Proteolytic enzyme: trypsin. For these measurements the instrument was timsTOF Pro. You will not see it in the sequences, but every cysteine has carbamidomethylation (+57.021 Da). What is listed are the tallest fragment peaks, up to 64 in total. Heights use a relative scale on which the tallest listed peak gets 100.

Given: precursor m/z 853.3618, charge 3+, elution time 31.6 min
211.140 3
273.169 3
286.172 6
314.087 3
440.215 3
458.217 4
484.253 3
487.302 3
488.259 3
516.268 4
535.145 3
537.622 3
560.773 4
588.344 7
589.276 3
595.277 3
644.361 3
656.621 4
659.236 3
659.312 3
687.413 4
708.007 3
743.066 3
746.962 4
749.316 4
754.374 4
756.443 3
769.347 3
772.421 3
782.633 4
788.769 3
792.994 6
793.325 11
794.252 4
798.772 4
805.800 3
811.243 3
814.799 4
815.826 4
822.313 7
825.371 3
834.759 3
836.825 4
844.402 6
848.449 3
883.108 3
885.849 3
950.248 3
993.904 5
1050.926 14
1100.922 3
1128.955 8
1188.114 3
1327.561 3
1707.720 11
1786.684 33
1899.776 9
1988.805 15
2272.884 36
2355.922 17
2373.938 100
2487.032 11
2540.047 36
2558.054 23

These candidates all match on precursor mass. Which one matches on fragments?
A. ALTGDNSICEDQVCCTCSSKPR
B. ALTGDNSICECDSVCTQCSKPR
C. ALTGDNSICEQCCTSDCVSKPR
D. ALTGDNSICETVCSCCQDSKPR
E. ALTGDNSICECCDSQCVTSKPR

Best fit: E
Matched fragment ions of the b and y series: 12 for A, 12 for B, 12 for C, 12 for D and 16 for E.

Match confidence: 99%
Annotated peaks: 286.172 -> b3, 440.215 -> b5-H2O, 458.217 -> b5, 487.302 -> y4, 488.259 -> y8 2+, 588.344 -> y5, 589.276 -> y10 2+, 659.312 -> b7, 687.413 -> y6, 749.316 -> y12 2+, 754.374 -> b8-H2O, 993.904 -> y16 2+, 1050.926 -> y17 2+, 1786.684 -> y14, 1899.776 -> y15, 2272.884 -> y19, 2355.922 -> y20-H2O, 2373.938 -> y20, 2487.032 -> y21, 2558.054 -> precursor